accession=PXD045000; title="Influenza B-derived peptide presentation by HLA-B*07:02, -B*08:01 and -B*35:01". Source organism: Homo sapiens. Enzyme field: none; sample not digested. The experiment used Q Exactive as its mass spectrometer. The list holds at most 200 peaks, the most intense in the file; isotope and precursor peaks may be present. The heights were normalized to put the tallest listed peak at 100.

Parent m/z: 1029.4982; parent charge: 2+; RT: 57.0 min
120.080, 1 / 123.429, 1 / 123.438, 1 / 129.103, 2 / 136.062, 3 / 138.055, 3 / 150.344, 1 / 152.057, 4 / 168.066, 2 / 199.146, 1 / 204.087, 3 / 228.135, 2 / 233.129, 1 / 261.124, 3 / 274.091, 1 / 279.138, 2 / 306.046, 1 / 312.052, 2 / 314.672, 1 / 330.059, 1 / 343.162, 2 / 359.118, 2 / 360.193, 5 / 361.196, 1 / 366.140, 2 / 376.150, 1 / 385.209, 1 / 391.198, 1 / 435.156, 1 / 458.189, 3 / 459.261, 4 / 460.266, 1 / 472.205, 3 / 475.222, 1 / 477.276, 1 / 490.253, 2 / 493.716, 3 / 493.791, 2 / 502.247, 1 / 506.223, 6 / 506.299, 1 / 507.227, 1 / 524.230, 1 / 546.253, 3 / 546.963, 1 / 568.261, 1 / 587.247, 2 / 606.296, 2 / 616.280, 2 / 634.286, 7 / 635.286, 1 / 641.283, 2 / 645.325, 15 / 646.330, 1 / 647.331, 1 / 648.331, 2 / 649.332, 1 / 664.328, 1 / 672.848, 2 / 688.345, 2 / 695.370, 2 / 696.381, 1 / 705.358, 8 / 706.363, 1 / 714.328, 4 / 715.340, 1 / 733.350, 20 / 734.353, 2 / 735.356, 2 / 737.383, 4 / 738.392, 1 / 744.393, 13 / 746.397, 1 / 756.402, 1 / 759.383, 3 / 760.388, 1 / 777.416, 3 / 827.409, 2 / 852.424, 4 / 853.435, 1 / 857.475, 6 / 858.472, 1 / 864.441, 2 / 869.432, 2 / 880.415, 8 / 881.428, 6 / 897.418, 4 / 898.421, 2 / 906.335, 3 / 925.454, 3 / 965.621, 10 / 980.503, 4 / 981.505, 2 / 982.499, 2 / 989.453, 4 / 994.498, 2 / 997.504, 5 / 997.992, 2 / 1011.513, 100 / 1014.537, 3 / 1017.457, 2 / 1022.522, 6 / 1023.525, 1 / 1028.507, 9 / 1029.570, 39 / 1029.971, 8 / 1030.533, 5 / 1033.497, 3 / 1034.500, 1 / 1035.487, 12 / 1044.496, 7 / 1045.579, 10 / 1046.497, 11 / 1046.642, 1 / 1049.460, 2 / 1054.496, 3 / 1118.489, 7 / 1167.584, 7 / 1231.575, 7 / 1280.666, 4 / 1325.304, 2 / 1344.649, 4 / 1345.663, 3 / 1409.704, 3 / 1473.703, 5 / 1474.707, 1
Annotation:
- 120.080: imm F
- 228.135: b2
- 343.162: b3
- 472.205: b4
- 568.261: b5-NH3
- 616.280: y10^2
- 664.328: y11-NH3^2
- 714.328: b6
- 827.409: b7
- 925.454: y8-CH4SO
- 989.453: y8
- 1054.496: y9-CH4SO
- 1118.489: y9
- 1167.584: y10-CH4SO
- 1231.575: y10
- 1280.666: y11-CH4SO
- 1344.649: y11
- 1345.663: y11+i
- 1409.704: y12-CH4SO
- 1473.703: y12
- 1474.707: y12+i
Candidate sequences:
1. LNDELEIIEGM[Oxidation]KFDRGY (highly likely, 90%)
PTMs: oxidation on M11
Chemical formula: C90H140N22O31S
Precursor mass error: +2.1 ppm
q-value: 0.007
Source protein: 60 kDa heat shock protein, mitochondrial (HSPD1, P10809)
Residues: 207-223
Taxon: Homo sapiens
Observed mass: 2056.982 Da